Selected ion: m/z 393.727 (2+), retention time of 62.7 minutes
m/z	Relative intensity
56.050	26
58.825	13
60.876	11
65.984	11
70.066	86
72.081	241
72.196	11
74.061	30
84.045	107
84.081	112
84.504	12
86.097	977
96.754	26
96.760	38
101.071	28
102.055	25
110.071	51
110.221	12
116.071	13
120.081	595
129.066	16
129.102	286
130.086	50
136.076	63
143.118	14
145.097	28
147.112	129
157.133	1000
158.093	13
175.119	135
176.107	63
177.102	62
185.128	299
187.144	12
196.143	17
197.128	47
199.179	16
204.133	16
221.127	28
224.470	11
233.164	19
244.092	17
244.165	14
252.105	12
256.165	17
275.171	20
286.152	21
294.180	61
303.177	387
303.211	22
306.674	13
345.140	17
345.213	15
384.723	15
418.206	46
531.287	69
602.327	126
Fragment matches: a2 157.133 | immonium L/I 86.097 | y2 303.177 | b2 185.128 | y1 175.119 | y5 602.327 | immonium Q-NH3 84.045 | y4 531.287 | y3 418.206 | immonium Q 101.071 | y2-NH3 286.152 | b3 256.165 | int. DQ 244.092 | precursor-H2O^2 384.723 | y1-NH3 158.093
ID: AIALDQR, probability 99%
PTMs: none
Formula: C33H59N11O11
Theoretical neutral mass: 785.4396 Da
Matched intensity: 58%
Bond coverage: 5 of 6
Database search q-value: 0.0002
Source protein: AB hydrolase-1 domain-containing protein (TRIADDRAFT_64238, B3S705)
Location: 288-294
Precursor neutral mass: 785.439 Da
Order not fixed by the main ion series: A1-I2

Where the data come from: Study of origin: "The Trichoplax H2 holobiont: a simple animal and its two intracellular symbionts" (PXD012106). The sample originates from Trichoplax sp. H2. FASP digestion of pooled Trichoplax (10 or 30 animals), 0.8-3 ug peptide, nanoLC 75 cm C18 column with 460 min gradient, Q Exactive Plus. The sample: material: whole animals. Peptides were produced with trypsin as the protease. The fragments were produced by HCD.